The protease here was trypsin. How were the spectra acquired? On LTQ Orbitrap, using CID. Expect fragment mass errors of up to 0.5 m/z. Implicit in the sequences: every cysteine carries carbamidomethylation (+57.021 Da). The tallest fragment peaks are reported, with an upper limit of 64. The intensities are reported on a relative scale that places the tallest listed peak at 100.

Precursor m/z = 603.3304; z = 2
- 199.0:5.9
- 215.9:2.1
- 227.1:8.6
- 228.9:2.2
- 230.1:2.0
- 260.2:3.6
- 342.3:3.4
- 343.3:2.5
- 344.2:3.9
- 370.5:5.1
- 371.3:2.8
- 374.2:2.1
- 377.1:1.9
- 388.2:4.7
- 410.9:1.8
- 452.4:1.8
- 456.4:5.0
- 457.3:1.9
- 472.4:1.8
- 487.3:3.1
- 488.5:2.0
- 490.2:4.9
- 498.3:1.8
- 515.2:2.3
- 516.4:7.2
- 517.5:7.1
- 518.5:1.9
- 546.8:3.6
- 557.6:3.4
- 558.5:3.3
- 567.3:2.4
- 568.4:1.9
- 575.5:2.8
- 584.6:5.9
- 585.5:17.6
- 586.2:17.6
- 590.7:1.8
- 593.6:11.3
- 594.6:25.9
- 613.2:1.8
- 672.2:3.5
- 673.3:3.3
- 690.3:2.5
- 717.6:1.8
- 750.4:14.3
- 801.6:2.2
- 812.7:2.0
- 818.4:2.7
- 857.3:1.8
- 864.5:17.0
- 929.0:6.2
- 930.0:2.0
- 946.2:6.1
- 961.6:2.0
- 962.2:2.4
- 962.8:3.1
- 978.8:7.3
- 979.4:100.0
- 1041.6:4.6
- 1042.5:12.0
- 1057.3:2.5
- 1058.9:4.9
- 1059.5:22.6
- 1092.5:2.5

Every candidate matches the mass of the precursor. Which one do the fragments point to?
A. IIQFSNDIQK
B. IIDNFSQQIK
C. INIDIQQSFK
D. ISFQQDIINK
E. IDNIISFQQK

The answer is B, IIDNFSQQIK.

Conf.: near certain, 99%
Labelled peaks:
a2+: 199.0
b2+: 227.1
y2+: 260.2
b3+: 342.3
y3+: 388.2
b4+: 456.4
b4+ 13C: 457.3
y4+: 516.4
y9++: 546.8
b5-H2O+ or y5-H2O+: 585.5
b5-NH3+ or y5-NH3+: 586.2
precursor-H2O++: 594.6
b6-H2O+: 672.2
b6+: 690.3
y6+: 750.4
b7+: 818.4
y7+: 864.5
y8+: 979.4
b9-H2O+: 1041.6
b9-NH3+: 1042.5
b9+: 1059.5
y9+: 1092.5